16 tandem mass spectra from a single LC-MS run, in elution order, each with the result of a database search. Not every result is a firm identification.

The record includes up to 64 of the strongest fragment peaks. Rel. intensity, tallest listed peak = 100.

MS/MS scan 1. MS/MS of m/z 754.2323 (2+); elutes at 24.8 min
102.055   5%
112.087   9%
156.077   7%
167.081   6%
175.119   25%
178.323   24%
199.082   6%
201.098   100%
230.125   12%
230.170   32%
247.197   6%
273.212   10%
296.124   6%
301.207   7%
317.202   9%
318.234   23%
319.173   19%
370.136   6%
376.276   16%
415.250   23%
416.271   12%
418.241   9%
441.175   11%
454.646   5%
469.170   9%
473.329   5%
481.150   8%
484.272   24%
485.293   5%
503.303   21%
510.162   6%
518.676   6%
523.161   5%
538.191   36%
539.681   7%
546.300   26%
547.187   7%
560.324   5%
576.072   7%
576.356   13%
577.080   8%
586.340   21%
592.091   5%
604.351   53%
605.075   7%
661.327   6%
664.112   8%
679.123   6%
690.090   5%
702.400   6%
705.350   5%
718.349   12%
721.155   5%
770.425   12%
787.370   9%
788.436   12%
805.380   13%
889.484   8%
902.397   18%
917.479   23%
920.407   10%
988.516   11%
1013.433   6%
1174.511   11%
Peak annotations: no assignments
Peptide call: unidentified
Observed mass: 1506.450 Da

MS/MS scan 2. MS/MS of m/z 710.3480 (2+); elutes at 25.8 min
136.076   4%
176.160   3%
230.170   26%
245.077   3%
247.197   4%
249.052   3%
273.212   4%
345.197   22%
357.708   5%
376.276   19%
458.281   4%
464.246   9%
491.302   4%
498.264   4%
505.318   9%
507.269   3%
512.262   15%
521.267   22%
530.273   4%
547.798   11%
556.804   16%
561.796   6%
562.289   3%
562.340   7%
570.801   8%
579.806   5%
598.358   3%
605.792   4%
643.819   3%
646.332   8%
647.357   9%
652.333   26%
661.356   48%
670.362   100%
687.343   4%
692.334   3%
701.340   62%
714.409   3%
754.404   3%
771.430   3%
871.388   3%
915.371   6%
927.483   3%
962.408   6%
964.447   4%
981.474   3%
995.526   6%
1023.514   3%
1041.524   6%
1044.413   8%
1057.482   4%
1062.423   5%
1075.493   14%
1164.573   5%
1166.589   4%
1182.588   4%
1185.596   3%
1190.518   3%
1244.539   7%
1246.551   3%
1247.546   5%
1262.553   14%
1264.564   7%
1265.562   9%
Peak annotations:
  230.170 intact tag
  345.197 b1
  376.276 y1
  458.281 b2
  505.318 y2
  661.356 parent-H3PO4^2
  670.362 b4-H3PO4
  701.340 parent-H2O^2
  915.371 b5
  962.408 y5
  1044.413 b6
  1057.482 y6-H2O
  1075.493 y6
Peptide call: (+229.16)-DIET(+79.97)M(+15.99)EK(+229.16)
Posterior probability: 0.40
Observed mass: 1418.681 Da

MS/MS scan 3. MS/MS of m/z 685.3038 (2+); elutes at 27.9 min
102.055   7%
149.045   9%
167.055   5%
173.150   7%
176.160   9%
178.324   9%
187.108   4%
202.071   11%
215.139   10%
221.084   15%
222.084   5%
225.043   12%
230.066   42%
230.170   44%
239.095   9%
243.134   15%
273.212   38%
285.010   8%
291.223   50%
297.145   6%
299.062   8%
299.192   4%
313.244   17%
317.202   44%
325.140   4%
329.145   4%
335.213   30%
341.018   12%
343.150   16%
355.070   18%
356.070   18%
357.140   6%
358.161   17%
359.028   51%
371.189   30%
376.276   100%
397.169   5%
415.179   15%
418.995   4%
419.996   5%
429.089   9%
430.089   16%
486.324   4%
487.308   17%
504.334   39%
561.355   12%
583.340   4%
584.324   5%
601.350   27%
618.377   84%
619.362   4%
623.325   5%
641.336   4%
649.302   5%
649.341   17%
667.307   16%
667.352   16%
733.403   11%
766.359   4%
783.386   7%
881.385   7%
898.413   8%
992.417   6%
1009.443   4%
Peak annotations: no assignments
Peptide call: none found
Observed mass: 1368.593 Da

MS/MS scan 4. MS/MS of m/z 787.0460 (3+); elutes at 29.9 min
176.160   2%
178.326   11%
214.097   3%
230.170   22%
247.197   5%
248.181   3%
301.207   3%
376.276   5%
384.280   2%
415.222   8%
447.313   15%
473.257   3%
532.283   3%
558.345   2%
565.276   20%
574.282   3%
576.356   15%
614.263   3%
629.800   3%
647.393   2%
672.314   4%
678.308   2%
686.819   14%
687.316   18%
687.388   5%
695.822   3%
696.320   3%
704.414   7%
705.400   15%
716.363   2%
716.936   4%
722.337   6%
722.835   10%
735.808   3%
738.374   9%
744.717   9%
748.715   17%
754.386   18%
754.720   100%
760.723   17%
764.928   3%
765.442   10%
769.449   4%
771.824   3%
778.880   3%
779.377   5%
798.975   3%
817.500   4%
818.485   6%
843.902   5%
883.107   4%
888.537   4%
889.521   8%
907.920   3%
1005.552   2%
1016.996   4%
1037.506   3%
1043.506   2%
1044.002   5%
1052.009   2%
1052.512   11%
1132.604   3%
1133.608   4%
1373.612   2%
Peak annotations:
  230.170 intact tag
  376.276 y1
  447.313 y2
  558.345 y3-H2O
  565.276 b5
  576.356 y3
  687.388 y4-H2O
  705.400 y4
  735.808 b14^2
  818.485 y5
  889.521 y6
Peptide call: (+42.01)-ATVNHTNC(+45.99)NTASPAALEEAK(+229.16)
Posterior probability: 0.90
Precursor mass error: +0.6 ppm
Share of listed intensity explained: 23%
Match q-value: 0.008
Taxon: Mus musculus
Observed mass: 2358.116 Da

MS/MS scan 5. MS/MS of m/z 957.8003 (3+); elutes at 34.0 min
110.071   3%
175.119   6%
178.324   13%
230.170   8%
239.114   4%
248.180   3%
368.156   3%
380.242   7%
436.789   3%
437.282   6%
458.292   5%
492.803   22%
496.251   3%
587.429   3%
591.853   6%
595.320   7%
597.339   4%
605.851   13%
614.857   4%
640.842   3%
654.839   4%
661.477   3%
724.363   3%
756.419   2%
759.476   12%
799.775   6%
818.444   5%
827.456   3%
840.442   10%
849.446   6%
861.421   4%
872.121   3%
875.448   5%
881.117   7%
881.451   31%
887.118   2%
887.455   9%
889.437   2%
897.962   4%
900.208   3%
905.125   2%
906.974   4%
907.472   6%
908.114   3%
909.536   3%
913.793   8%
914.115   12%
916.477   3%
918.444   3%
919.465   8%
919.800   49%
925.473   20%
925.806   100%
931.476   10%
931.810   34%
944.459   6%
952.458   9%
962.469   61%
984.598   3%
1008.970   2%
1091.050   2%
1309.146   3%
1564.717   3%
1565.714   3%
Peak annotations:
  110.071 immonium H
  175.119 y1
  230.170 intact tag
  605.851 b9-H3PO4^2
  654.839 b9^2
  952.458 b14^2
Peptide call: (+229.16)-LGHS(+79.97)IGRMFAS(+79.97)LFPHNPQFIGR
Posterior probability: 0.30
Observed mass: 2870.379 Da

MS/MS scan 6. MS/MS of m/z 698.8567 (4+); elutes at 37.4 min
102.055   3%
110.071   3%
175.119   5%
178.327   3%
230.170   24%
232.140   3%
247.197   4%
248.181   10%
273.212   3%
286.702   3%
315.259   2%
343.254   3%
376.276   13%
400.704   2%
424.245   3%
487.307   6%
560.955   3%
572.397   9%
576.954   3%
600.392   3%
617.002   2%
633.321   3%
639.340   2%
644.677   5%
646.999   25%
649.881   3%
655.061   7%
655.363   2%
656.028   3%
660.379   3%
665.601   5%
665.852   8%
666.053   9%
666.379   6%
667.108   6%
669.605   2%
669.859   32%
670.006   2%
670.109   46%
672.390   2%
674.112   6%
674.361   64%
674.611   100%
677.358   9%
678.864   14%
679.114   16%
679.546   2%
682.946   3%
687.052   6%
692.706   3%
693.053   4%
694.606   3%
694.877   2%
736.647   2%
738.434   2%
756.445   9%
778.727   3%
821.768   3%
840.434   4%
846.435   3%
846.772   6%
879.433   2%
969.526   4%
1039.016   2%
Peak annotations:
  102.055 immonium E
  110.071 immonium H
  175.119 y1
  230.170 intact tag
  232.140 y2
  315.259 a1
  343.254 b1
  424.245 y5^2
  487.307 b3
  572.397 a4
  576.954 y13^3
  600.392 b4
  646.999 y15^3
  674.361 parent-H3PO4^4
  674.611 parent-H3PO4^4 isotope
  756.445 b6-H3PO4
Peptide call: (+229.16)-ISGISS(+79.97)PIGSHREEGEEK(+229.16)EGR
Posterior probability: 0.50
Alternatives: (+229.16)-ISGIS(+79.97)SPIGSHREEGEEK(+229.16)EGR [0.25]; (+229.16)-ISGISSPIGS(+79.97)HREEGEEK(+229.16)EGR [0.10]
Localization is not certain.
Observed mass: 2791.398 Da

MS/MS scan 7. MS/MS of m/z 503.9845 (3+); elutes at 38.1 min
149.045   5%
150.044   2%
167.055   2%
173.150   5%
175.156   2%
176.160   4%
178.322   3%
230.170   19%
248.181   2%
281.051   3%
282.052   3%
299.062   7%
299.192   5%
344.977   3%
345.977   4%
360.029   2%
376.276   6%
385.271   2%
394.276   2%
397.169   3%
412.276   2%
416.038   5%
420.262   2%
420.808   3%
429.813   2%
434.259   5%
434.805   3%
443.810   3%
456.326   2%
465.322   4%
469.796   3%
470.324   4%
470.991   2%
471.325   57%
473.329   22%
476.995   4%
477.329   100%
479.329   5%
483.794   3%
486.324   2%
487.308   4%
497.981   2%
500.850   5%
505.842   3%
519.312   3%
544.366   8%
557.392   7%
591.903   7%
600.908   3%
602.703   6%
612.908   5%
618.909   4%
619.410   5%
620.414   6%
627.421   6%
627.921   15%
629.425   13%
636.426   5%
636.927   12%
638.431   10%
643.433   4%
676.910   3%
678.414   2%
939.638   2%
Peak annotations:
  230.170 intact tag
  376.276 y1
  385.271 b3-H3PO4^2
  397.169 b1
  434.259 b3^2
  434.805 b4-H3PO4^2
  470.324 b5-H3PO4^2
  471.325 parent-H3PO4^3
  473.329 y2
  483.794 b4^2
  497.981 parent-H2O^3
  519.312 b5^2
  544.366 y3
  557.392 y6^2
  643.433 y4
  939.638 b5-H3PO4
Peptide call: (+229.16)-S(+79.97)K(+229.16)IVAPK(+229.16)
Posterior probability: 0.30
Observed mass: 1508.932 Da

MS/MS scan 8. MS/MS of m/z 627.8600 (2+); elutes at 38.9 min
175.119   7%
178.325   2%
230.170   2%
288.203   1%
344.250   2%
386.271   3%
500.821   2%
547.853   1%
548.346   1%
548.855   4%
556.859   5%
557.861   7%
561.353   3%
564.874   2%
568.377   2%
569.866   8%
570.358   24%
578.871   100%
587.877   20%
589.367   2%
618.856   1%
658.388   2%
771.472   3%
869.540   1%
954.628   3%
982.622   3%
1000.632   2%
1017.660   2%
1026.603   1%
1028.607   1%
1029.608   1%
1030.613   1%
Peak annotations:
  175.119 y1
  230.170 intact tag
  288.203 y2
  386.271 b1
  568.377 b3-H3PO4
  578.871 parent-H3PO4^2
  589.367 y5
  618.856 parent-H2O^2
  658.388 y6-H3PO4
  771.472 y7-H3PO4
  869.540 b6-H3PO4
  982.622 b7-H3PO4
Peptide call: (+229.16)-RLS(+79.97)TTVLR
Posterior probability: 0.90
Precursor mass error: -0.4 ppm
Share of listed intensity explained: 58%
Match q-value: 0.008
Taxon: Mus musculus
Observed mass: 1253.705 Da

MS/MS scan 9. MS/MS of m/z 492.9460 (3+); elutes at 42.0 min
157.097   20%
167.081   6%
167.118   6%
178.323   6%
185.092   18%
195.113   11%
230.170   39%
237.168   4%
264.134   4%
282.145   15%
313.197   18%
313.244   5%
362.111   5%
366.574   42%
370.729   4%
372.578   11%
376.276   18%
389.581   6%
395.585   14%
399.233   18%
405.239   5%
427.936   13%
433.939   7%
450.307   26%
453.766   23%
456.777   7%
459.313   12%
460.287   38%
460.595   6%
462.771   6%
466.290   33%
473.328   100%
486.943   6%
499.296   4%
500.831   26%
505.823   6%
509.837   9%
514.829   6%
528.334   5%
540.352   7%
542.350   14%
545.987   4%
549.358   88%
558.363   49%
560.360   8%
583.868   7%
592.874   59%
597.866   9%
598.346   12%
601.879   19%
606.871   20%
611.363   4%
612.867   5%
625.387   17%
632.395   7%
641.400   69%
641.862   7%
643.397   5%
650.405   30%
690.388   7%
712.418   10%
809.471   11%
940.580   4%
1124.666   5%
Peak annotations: no assignments
Peptide call: not identified
Observed mass: 1475.816 Da

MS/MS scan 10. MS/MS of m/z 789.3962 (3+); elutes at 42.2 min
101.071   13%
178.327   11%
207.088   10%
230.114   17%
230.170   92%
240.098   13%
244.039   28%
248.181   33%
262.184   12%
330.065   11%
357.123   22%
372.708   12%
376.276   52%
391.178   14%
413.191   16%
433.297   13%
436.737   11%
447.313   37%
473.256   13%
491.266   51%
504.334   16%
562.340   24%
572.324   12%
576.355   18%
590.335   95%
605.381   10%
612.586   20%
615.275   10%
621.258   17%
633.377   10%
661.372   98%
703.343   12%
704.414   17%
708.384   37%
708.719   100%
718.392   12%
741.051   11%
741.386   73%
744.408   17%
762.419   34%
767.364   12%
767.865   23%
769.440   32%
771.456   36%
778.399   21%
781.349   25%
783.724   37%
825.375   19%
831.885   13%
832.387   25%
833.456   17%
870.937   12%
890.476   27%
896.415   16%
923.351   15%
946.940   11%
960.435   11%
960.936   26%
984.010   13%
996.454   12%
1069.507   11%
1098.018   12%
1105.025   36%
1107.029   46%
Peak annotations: no assignments
Peptide call: unassigned
Observed mass: 2365.167 Da

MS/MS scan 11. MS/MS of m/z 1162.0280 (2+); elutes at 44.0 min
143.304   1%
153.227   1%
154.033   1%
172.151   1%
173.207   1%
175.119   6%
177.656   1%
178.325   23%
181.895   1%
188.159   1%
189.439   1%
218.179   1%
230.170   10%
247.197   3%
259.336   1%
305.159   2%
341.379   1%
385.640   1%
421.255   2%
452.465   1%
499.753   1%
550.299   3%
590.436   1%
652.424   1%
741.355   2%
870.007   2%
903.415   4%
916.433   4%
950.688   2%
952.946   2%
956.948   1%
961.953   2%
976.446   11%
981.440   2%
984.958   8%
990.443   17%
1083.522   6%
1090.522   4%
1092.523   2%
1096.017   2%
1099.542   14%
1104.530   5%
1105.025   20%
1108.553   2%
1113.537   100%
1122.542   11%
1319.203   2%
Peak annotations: no assignments
Peptide call: none found
Observed mass: 2322.041 Da

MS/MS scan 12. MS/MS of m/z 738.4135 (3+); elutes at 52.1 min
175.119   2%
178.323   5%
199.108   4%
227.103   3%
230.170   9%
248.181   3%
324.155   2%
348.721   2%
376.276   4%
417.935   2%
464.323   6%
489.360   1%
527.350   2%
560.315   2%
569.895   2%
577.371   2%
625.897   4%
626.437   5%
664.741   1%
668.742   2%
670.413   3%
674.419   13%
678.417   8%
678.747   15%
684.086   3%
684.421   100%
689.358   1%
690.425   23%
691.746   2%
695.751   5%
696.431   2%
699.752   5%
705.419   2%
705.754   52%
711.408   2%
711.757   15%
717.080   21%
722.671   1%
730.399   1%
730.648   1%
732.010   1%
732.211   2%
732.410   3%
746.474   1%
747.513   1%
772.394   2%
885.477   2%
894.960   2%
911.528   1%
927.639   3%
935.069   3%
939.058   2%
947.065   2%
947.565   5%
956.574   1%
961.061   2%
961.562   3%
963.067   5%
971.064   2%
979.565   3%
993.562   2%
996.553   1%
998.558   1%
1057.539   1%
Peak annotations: no assignments
Peptide call: no reliable match
Observed mass: 2212.219 Da

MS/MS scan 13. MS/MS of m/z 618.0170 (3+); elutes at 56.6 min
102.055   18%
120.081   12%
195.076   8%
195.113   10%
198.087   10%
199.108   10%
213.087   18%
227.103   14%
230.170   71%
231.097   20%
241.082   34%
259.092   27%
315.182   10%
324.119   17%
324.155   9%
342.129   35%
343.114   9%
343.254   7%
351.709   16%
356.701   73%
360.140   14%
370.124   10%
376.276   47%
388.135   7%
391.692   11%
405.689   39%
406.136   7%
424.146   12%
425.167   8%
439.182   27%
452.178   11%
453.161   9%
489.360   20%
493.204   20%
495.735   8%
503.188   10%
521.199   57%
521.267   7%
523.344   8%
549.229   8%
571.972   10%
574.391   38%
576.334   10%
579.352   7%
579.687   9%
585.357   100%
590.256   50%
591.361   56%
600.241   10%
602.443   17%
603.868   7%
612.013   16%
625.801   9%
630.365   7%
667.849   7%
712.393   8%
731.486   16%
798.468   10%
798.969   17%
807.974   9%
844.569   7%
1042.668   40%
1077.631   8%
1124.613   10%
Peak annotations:
  102.055 immonium E
  230.170 intact tag
  315.182 b4^2
  356.701 b5-H3PO4^2
  376.276 y1
  405.689 b5^2
  489.360 y2
  493.204 internal T(+79.97)PTL
  495.735 b7-H2O^2
  585.357 parent-H3PO4^3
  602.443 y3
  612.013 parent-H2O^3
  625.801 b9^2
  712.393 b5-H3PO4
  731.486 y4
  844.569 y5
  1042.668 y7
Peptide call: (+229.16)-EGGRT(+79.97)PTLEILK(+229.16)
Posterior probability: 0.90
Precursor mass error: +1.0 ppm
Share of listed intensity explained: 42%
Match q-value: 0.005
Taxon: Mus musculus
Observed mass: 1851.029 Da

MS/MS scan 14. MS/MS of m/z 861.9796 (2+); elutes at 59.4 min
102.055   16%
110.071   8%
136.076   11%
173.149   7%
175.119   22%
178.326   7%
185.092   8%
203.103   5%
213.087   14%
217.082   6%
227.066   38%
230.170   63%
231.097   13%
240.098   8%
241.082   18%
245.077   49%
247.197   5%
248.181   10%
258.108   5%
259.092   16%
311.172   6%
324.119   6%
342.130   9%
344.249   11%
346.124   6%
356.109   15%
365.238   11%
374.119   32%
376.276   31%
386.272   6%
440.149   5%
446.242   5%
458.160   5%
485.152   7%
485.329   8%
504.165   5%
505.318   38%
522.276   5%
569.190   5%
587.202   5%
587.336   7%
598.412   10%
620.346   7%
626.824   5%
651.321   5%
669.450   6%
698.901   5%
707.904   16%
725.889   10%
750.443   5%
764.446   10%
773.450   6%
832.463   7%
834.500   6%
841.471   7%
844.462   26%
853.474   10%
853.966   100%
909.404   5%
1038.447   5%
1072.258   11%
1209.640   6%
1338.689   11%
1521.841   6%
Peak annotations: no assignments
Peptide call: no confident match
Observed mass: 1721.945 Da

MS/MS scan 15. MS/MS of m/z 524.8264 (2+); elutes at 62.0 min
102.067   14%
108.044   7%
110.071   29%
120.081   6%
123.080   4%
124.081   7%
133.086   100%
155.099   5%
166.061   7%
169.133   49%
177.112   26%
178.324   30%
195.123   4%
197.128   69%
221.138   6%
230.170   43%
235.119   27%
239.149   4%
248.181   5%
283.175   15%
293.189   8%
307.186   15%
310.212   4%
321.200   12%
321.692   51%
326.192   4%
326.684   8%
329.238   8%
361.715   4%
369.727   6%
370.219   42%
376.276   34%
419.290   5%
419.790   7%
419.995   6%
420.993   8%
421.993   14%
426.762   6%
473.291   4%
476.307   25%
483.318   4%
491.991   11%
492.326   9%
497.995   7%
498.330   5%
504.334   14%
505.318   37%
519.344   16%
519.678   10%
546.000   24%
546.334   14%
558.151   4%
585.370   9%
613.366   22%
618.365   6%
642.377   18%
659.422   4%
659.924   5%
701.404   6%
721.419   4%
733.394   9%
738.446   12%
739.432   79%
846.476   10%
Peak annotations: no assignments
Peptide call: unidentified
Observed mass: 1047.638 Da

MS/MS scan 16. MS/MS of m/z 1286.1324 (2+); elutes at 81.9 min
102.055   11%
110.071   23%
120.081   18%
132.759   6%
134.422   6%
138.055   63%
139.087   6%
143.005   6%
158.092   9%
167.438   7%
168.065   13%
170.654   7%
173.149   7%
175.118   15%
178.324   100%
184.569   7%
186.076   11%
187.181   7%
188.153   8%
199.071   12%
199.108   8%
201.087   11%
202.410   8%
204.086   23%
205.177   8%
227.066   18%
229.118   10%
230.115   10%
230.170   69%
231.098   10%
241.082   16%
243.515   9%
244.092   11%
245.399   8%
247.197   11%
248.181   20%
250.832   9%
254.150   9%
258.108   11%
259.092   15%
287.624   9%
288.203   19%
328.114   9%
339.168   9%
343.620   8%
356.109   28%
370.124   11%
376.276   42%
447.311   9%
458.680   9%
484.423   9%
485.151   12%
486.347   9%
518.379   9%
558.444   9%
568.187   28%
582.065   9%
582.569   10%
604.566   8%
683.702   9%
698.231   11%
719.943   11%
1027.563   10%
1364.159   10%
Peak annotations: no assignments
Peptide call: unidentified
Observed mass: 2570.250 Da

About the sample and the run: The analysed material came from Mus musculus. The study asks how the natural compound Corylin delays aging in mice, using proteome, phosphoproteome and lysine acetylome profiling of quadriceps, kidney and liver from male and female mice. Young, aged, and aged Corylin-treated mice are compared, with samples multiplexed by TMT 10-plex labeling alongside a pooled reference channel. These runs are the phosphoproteome part. Sample conditions: strain: C57BL/6J; material: quadriceps muscle; extract: TiO2 phosphopeptide enrichment (acetyl-lysine flow-through); sex: male; mixed groups: young, aged, aged + Corylin, pooled reference. The peptides come from proteins digested with trypsin. Acquisition was done on Orbitrap Fusion Lumos.